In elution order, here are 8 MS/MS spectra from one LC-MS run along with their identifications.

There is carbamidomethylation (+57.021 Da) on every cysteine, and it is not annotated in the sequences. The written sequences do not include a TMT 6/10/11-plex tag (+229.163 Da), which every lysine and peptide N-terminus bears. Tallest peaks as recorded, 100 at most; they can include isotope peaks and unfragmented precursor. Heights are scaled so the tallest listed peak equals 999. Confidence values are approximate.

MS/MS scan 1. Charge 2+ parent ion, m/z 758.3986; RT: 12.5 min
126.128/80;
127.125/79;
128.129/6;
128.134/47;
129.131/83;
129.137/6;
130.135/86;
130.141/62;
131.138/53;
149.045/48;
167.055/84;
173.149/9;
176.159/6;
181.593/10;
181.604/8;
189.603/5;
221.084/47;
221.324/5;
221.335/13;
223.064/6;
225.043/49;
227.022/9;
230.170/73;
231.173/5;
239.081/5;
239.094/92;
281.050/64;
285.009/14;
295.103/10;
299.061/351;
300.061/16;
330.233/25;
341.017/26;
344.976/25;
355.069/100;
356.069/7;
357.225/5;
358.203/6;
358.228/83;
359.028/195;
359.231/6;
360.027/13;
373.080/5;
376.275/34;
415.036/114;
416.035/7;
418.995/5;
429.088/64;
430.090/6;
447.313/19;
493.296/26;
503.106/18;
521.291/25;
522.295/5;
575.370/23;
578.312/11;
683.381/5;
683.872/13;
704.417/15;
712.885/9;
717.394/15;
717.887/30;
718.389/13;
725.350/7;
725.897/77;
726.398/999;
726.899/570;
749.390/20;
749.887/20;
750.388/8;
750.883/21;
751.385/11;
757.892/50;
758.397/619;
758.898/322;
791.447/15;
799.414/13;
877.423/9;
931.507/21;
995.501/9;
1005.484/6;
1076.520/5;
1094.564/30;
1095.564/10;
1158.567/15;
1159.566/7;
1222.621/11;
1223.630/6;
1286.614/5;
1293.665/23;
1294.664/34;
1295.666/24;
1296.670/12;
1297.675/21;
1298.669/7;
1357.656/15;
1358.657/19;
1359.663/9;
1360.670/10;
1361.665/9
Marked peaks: 376.28 y1+ +K, 447.31 y2+ +A, 575.37 y3+ +Q, 704.42 y4+ +E, 791.45 y5+ +S, 995.50 y7+ +GM(ox), 1158.57 y8+ +Y, 358.23 b1+ +Q, 521.29 b2+ +Y, 578.31 b3+ +G, 725.35 b4+ +M(ox), 931.51 y7-CH4SO+, 1094.56 y8-CH4SO+, 877.42 b6-CH4SO+, 1005.48 b7-CH4SO+, 1076.52 b8-CH4SO+, 330.23 a1+, 493.30 a2+, 726.40 p-CH4SO++, 749.39 p-H2O++, 749.89 p-NH3++, 758.40 p++, 230.17 tag ion, 126.13 tag reporter, 127.13 tag reporter, 128.13 tag reporter, 128.13 tag reporter, 129.13 tag reporter, 129.14 tag reporter, 130.14 tag reporter, 130.14 tag reporter, 131.14 tag reporter, 231.17 tag ion iso1, 359.23 b1+ iso1, 522.30 b2+ iso1, 726.90 p-CH4SO++ iso1, 750.39 p-NH3++ iso1, 758.90 p++ iso1, 1095.56 y8-CH4SO+ iso1, 1159.57 y8+ iso1
Proposed peptide: QYGM(ox)SEQAK
Certainty: fairly confident
Alternatives: nothing close
Error: +1.4 ppm
Intensity explained: 65%
Organism: Oceanidesulfovibrio marinus
Neutral mass: 1514.783 Da

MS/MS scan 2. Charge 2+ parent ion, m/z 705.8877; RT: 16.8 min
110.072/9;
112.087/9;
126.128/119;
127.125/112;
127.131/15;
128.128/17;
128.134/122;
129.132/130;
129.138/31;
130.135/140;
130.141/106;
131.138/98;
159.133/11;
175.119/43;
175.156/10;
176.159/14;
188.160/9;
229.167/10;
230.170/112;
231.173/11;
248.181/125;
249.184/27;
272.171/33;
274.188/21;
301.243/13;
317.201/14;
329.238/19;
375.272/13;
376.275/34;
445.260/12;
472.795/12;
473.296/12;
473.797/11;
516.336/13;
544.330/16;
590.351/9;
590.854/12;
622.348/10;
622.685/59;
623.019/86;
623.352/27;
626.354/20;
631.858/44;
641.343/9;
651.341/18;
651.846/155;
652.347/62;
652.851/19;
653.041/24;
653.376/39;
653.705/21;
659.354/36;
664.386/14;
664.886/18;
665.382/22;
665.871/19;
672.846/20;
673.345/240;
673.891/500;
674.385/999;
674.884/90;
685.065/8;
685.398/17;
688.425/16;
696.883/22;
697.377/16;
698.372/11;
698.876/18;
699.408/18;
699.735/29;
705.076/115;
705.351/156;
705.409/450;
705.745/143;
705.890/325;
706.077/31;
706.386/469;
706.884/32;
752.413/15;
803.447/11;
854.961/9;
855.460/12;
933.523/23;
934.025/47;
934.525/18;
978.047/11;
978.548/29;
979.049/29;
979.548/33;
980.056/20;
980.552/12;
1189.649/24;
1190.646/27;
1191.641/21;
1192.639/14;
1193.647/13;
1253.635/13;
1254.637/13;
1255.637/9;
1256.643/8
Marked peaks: 376.28 y1+ +K, 665.38 y4+ +M(ox)AA, 752.41 y5+ +S, 317.20 b1+ +S, 445.26 b2+ +Q, 544.33 b3+ +V, 659.35 b4+ +D, 803.45 y6-CH4SO+, 641.34 b4-H2O+, 516.34 a3+, 696.88 p-H2O++, 230.17 tag ion, 126.13 tag reporter, 127.13 tag reporter, 127.13 tag reporter, 128.13 tag reporter, 128.13 tag reporter, 129.13 tag reporter, 129.14 tag reporter, 130.14 tag reporter, 130.14 tag reporter, 131.14 tag reporter, 231.17 tag ion iso1
Proposed peptide: SQVDSM(ox)AAK
Certainty: fairly confident
Alternatives: nothing close
Error: +1.3 ppm
Intensity explained: 19%
Organism: Oceanidesulfovibrio marinus
Neutral mass: 1409.761 Da

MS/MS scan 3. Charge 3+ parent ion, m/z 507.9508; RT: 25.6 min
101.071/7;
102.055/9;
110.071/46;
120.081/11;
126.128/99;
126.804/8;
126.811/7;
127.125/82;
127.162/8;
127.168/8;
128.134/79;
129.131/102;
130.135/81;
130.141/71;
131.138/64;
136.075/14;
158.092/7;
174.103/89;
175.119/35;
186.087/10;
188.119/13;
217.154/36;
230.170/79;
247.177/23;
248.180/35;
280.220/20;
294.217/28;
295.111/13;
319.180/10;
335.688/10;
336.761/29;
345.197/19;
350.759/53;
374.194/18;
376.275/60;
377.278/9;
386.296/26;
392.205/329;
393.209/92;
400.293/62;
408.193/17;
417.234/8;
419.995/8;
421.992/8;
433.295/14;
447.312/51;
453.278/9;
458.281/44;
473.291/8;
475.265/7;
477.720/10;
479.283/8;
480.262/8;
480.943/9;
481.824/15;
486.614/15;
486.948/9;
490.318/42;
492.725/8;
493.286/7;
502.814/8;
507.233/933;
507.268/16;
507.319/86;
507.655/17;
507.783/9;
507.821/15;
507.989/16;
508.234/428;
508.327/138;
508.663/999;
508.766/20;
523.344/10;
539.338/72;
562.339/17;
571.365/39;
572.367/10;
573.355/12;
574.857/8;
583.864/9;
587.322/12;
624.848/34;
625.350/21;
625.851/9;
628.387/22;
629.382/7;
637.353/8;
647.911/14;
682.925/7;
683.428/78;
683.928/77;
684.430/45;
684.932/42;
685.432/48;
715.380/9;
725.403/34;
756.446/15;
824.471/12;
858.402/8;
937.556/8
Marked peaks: 376.28 y1+ +K, 490.32 y2+ +N, 637.35 y3+ +M(ox), 319.18 y3++, 345.20 b1+ +D, 458.28 b2+ +L, 571.37 b3+ +I, 628.39 b4+ +G, 756.45 b5+ +Q, 473.29 y2-NH3+, 573.36 y3-CH4SO+, 486.61 p-CH4SO+++, 101.07 Imm-Q, 102.06 Imm-E, 230.17 tag ion, 126.13 tag reporter, 127.13 tag reporter, 128.13 tag reporter, 129.13 tag reporter, 130.14 tag reporter, 130.14 tag reporter, 131.14 tag reporter, 377.28 y1+ iso1, 486.95 p-CH4SO+++ iso1, 572.37 b3+ iso1
Proposed peptide: DLIGQEM(ox)NK
Certainty: fairly confident
Alternatives: nothing close
Error: +2.1 ppm
Intensity explained: 18%
Neutral mass: 1520.831 Da
Probably mixed in: KIVYDAK [z=3] - 447.31 y2+, 562.34 y3+, 725.40 y4+, 824.47 y5+, 937.56 y6+

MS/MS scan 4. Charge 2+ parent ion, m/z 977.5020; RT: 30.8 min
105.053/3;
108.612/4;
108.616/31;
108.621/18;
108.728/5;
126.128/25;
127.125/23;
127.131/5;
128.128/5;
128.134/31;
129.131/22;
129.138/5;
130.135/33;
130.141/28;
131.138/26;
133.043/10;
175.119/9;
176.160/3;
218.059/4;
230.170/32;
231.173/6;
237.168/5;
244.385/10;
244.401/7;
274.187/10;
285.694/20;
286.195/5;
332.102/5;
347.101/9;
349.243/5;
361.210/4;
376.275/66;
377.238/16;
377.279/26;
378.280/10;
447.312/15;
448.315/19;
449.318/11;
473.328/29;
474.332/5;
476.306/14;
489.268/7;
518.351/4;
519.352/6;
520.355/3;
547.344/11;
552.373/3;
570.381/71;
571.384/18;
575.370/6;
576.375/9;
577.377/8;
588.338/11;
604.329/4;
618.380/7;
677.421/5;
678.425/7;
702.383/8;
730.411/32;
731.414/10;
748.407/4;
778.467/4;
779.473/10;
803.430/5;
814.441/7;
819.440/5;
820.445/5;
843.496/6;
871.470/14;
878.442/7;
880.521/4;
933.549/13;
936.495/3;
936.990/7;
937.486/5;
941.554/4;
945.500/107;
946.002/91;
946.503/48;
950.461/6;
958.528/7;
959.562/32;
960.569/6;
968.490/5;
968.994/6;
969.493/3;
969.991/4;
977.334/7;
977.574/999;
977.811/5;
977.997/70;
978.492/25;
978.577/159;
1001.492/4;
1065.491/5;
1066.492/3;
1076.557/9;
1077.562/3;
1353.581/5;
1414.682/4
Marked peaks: 175.12 y1+ +R, 274.19 y2+ +V, 878.44 y7+, 377.24 b1+ +F, 476.31 b2+ +V, 547.34 b3+ +A, 618.38 b4+ +A, 1076.56 b8+, 814.44 y7-CH4SO+, 1414.68 y13-CH4SO+, 349.24 a1+, 448.32 a2+, 519.35 a3+, 945.50 p-CH4SO++, 968.49 p-H2O++, 968.99 p-NH3++, 230.17 tag ion, 126.13 tag reporter, 127.13 tag reporter, 127.13 tag reporter, 128.13 tag reporter, 128.13 tag reporter, 129.13 tag reporter, 129.14 tag reporter, 130.14 tag reporter, 130.14 tag reporter, 131.14 tag reporter, 231.17 tag ion iso1, 449.32 a2+ iso1, 520.36 a3+ iso1, 946.00 p-CH4SO++ iso1, 946.50 p-CH4SO++ iso2, 969.49 p-NH3++ iso1, 969.99 p-NH3++ iso2, 1077.56 b8+ iso1
Proposed peptide: FVAATNQDQM(ox)LSEVR
Certainty: fairly confident
Alternatives: nothing close
Error: +3.4 ppm
Intensity explained: 25%
Neutral mass: 1952.989 Da

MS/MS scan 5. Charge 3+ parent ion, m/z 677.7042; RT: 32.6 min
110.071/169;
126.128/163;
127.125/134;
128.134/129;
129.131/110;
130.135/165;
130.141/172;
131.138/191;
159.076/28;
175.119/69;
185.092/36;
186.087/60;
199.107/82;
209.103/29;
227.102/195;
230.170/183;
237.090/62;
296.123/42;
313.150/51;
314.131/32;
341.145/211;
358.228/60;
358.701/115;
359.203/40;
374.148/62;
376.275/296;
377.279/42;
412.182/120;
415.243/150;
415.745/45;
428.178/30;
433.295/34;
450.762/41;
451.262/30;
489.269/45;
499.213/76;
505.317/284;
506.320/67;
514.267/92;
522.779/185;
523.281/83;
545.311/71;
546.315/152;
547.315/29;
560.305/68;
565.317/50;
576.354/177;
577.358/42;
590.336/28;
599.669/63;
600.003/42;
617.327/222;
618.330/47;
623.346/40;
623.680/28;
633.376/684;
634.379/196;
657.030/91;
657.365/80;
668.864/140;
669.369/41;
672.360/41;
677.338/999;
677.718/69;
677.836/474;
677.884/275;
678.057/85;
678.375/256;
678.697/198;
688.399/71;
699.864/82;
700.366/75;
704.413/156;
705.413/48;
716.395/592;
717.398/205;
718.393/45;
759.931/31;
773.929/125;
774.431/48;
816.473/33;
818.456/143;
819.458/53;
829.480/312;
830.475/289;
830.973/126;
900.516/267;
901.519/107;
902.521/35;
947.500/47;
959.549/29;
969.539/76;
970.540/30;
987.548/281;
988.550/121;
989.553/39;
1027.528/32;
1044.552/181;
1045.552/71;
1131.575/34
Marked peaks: 376.28 y1+ +K, 505.32 y2+ +E, 576.35 y3+ +A, 633.38 y4+ +G, 704.41 y5+ +A, 818.46 y6+ +N, 947.50 y7+ +E, 1044.55 y8+ +P, 522.78 y8++, 1131.58 y9+ +S, 358.23 b1+ +Q, 489.27 b2+ +M, 560.31 b3+ +A, 617.33 b4+ +G, 716.40 b5+ +V, 829.48 b6+ +L, 900.52 b7+ +A, 987.55 b8+ +S, 1027.53 y8-NH3+, 514.27 y8-NH3++, 969.54 b8-H2O+, 688.40 a5+, 959.55 a8+, 159.08 int(AS), 185.09 int(SP), 186.09 int(NA), 199.11 int(PE-CO), 227.10 int(PE), 296.12 int(SPE-H2O), 314.13 int(SPE), 341.15 int(PEN), 412.18 int(PENA), 428.18 int(SPEN), 230.17 tag ion, 126.13 tag reporter, 127.13 tag reporter, 128.13 tag reporter, 129.13 tag reporter, 130.14 tag reporter, 130.14 tag reporter, 131.14 tag reporter, 377.28 y1+ iso1, 506.32 y2+ iso1, 523.28 y8++ iso1, 577.36 y3+ iso1, 618.33 b4+ iso1, 634.38 y4+ iso1, 705.41 y5+ iso1, 717.40 b5+ iso1, 819.46 y6+ iso1, 830.48 b6+ iso1, 901.52 b7+ iso1, 902.52 b7+ iso2, 970.54 b8-H2O+ iso1, 988.55 b8+ iso1, 989.55 b8+ iso2, 1045.55 y8+ iso1
Proposed peptide: QMAGVLASPENAGAEK
Certainty: confident
Alternatives: nothing close
Error: +1.7 ppm
Intensity explained: 62%
Organism: Oceanidesulfovibrio marinus
Neutral mass: 2030.091 Da

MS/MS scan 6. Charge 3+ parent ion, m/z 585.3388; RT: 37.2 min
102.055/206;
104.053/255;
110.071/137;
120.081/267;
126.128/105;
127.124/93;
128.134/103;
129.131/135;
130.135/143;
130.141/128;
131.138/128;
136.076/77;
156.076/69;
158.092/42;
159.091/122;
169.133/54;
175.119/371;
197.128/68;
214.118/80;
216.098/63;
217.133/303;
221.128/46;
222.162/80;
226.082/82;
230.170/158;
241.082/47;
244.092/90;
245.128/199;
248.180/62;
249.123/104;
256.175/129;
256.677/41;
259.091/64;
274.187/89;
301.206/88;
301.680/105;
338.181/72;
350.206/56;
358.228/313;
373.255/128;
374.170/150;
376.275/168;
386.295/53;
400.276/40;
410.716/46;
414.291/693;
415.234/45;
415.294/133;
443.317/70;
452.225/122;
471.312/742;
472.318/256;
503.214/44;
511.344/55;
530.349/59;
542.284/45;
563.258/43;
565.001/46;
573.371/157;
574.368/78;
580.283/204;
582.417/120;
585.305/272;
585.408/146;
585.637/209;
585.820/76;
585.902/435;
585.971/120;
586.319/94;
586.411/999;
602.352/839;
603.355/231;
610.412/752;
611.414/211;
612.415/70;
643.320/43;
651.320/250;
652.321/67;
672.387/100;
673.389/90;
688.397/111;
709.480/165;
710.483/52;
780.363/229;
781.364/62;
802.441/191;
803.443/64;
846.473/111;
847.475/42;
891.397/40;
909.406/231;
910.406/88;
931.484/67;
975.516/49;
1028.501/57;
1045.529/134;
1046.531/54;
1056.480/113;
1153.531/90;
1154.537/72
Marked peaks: 175.12 y1+ +R, 274.19 y2+ +V, 373.26 y3+ +V, 573.37 y5+ +TV, 688.40 y6+ +D, 802.44 y7+ +N, 931.48 y8+ +E, 1045.53 y9+ +N, 301.21 b1+ +A, 414.29 b2+ +I, 511.34 b3+ +P, 610.41 b4+ +V, 709.48 b5+ +V, 158.09 y1-NH3+, 256.18 y2-H2O+, 1028.50 y9-NH3+, 386.30 a2+, 582.42 a4+, 102.06 Imm-E, 230.17 tag ion, 126.13 tag reporter, 127.12 tag reporter, 128.13 tag reporter, 129.13 tag reporter, 130.14 tag reporter, 130.14 tag reporter, 131.14 tag reporter, 415.29 b2+ iso1, 611.41 b4+ iso1, 612.42 b4+ iso2, 710.48 b5+ iso1, 803.44 y7+ iso1, 1046.53 y9+ iso1
Proposed peptide: AIPVVNENDTVVVR
Certainty: confident
Alternatives: nothing close
Error: +0.5 ppm
Intensity explained: 34%
Organism: Oceanidesulfovibrio marinus
Neutral mass: 1752.995 Da

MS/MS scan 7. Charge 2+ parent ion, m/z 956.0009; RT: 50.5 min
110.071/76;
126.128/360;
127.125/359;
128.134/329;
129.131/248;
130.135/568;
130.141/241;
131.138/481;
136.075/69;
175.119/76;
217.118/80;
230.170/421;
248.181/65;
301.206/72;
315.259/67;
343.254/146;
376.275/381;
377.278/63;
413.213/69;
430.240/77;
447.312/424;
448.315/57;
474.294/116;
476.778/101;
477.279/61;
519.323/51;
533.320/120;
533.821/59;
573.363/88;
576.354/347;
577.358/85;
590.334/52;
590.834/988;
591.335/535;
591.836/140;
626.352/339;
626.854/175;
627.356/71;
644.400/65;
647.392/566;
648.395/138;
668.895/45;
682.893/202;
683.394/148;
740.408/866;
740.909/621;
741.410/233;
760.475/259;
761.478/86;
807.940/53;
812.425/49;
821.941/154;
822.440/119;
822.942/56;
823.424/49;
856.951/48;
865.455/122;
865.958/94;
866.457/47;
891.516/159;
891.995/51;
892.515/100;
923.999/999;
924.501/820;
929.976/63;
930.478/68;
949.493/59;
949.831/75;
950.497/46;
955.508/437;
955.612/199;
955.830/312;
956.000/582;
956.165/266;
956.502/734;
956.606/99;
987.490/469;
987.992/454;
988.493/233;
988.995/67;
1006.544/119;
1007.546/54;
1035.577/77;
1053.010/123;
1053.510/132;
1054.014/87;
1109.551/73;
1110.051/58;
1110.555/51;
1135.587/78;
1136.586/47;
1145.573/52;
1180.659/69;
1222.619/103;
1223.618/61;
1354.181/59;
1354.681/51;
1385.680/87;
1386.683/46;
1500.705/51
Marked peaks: 175.12 y1+ +R, 430.24 y4+ +PGT, 343.25 b1+ +L, 474.29 b2+ +M, 573.36 b3+ +V, 644.40 b4+ +A, 1035.58 b7+ +YLD, 413.21 y4-NH3+, 812.43 y8-CH4SO+, 315.26 a1+, 924.00 p-CH4SO++, 956.00 p++, 136.08 Imm-Y, 230.17 tag ion, 126.13 tag reporter, 127.13 tag reporter, 128.13 tag reporter, 129.13 tag reporter, 130.14 tag reporter, 130.14 tag reporter, 131.14 tag reporter, 924.50 p-CH4SO++ iso1, 956.50 p++ iso1
Proposed peptide: LMVAYLDEM(ox)GLPGTR
Certainty: fairly confident
Alternatives: nothing close
Error: +1.5 ppm
Intensity explained: 35%
Organism: Oceanidesulfovibrio marinus
Neutral mass: 1909.987 Da

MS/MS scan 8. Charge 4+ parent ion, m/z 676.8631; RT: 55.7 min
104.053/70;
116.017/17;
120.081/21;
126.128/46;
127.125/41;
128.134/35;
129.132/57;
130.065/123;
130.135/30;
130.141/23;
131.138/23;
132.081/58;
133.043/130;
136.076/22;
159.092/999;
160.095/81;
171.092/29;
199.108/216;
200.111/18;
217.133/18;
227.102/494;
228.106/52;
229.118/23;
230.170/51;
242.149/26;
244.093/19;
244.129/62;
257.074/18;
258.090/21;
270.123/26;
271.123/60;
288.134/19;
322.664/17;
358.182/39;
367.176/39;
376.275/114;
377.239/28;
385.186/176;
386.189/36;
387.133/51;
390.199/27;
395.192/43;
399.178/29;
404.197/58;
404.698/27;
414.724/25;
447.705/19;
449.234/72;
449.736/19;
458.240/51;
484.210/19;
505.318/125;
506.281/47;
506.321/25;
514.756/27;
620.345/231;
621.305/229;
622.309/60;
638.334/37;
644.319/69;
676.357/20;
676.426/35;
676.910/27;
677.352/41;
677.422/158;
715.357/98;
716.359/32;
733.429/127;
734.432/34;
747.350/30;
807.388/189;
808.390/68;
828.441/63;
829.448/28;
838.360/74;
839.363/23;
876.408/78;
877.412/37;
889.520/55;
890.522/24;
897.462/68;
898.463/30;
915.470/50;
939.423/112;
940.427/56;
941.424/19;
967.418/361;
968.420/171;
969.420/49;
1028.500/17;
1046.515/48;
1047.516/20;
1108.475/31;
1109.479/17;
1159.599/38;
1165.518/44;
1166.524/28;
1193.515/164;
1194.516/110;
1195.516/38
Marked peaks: 376.28 y1+ +K, 505.32 y2+ +E, 620.35 y3+ +D, 733.43 y4+ +I, 889.52 y6+ +GV, 644.32 b4+, 715.36 b5+ +A, 828.44 b6+ +I, 915.47 b7+ +S, 1046.52 b8+ +M, 1159.60 b9+ +I, 897.46 b7-H2O+, 1028.50 b8-H2O+, 242.15 int(GAL), 244.09 int(ADG), 104.05 Imm-M, 230.17 tag ion, 126.13 tag reporter, 127.13 tag reporter, 128.13 tag reporter, 129.13 tag reporter, 130.14 tag reporter, 130.14 tag reporter, 131.14 tag reporter, 506.32 y2+ iso1, 716.36 b5+ iso1, 734.43 y4+ iso1, 829.45 b6+ iso1, 890.52 y6+ iso1, 898.46 b7-H2O+ iso1, 1047.52 b8+ iso1
Proposed peptide: NANDAISMIQTADGALGVIDEK
Certainty: confident
Alternatives: nothing close
Error: +2.9 ppm
Intensity explained: 23%
Organism: Oceanidesulfovibrio marinus
Neutral mass: 2703.423 Da

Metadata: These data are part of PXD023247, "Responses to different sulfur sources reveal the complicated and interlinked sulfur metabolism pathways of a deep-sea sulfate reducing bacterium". Sample organism: Oceanidesulfovibrio marinus. Recorded for this sample: run type: fraction series; strain: CS1; material: cells. The enzyme used for digestion was trypsin. Spectra from Q Exactive Plus, fragmentation method HCD.